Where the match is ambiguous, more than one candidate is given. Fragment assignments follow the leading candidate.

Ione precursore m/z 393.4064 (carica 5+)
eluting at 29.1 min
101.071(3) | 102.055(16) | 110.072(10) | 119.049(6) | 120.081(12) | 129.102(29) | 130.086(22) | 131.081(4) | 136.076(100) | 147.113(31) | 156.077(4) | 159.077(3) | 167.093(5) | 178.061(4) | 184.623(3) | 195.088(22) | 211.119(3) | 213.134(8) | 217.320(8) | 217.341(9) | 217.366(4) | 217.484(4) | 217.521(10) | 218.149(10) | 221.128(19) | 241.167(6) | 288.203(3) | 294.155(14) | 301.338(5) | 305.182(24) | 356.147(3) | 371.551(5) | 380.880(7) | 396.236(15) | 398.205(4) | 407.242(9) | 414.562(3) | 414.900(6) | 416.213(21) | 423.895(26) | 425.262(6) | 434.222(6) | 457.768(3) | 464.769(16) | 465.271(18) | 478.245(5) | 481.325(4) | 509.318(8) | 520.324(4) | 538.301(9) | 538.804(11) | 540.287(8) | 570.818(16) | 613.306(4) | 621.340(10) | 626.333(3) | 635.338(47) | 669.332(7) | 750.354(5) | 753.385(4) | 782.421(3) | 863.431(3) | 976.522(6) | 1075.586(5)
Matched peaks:
147.113 → y1 +K
218.149 → y2 +A
305.182 → y3 +S
434.222 → y4 +E
195.088 → b2 +GH
294.155 → b3 +V
407.242 → b4 +L
520.324 → b5 +L
457.768 → b8^2+ +HRT
570.818 → b10^2+ +PE
380.880 → b10^3+
635.338 → b11^2+ +E
423.895 → b11^3+
478.245 → b12^3+ +Y
129.102 → y1-H2O
130.086 → y1-NH3
416.213 → y4-H2O
626.333 → b11-H2O^2+
167.093 → a2
131.081 → int SA-CO
159.077 → int SA
356.147 → int PEE
102.055 → imm E
110.072 → imm H
136.076 → imm Y
Peptide candidates:
1. GHVLLHRTPEEYPESAK, probability 0.99
Theoretical neutral mass: 1961.9959 Da
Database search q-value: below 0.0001
Protein match: N(G),N(G)-dimethylarginine dimethylaminohydrolase 1 (Ddah1, Q9CWS0)
Residues: 231-247
Organism: Mus musculus
Observed mass: 1961.996 Da

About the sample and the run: Organism of origin: Mus musculus. Experimental condition: strain: C57BL/10J; extract: SDS lysate, MED FASP LysC and trypsin digest. Protease: trypsin. Which instrument and fragmentation? Q Exactive HF and HCD.